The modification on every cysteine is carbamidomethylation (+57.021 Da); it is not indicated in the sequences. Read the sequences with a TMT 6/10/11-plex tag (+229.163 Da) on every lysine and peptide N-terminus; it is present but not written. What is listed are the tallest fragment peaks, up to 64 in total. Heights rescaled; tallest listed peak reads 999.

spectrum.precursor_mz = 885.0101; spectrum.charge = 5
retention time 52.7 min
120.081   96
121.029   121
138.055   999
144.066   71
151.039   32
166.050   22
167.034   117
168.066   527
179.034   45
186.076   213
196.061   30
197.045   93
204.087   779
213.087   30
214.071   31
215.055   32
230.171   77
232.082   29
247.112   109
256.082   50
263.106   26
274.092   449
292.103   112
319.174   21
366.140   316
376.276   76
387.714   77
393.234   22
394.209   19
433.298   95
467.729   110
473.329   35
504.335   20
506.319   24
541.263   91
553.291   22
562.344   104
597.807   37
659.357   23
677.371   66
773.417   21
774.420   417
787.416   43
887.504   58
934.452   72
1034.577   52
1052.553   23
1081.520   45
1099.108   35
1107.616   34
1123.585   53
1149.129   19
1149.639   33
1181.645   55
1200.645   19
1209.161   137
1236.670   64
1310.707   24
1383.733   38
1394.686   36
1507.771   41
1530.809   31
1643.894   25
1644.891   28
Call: YLGN[Glycan:HexNAc4Hex5NeuAc2]ATAIFFLPDEGK at M+2
Confidence: 90%
Calculated mass: 4417.9862 Da; Explained intensity: 73%; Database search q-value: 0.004; Protein: Alpha-1-antitrypsin (SERPINA1, P01009); Protein positions: 268-283; Residues the ladder does not order: G3-I8, P12-D13
Peak identities: 120.081 (imm. F), 138.055 (HexNAc fragment oxonium), 144.066 (HexNAc fragment oxonium), 168.066 (HexNAc-2H2O oxonium), 186.076 (HexNAc-H2O oxonium), 204.087 (HexNAc oxonium), 213.087 (PD internal), 230.171 (cleaved tag), 274.092 (NeuAc-H2O oxonium), 292.103 (NeuAc oxonium), 366.140 (HexHexNAc oxonium), 376.276 (y1), 387.714 (y5++), 393.234 (b1), 433.298 (y2), 506.319 (b2), 562.344 (y3), 659.357 (y4-H2O), 774.420 (y5), 887.504 (y6), 1034.577 (y7), 1107.616 (Y0++), 1181.645 (y8), 1209.161 (Y1++), 1310.707 (b10-NH3)

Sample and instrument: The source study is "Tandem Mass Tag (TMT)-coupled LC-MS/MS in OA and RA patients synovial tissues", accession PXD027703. Sample species: Homo sapiens. The proteins had been digested by trypsin. Recorded with HCD fragmentation (instrument: Q Exactive).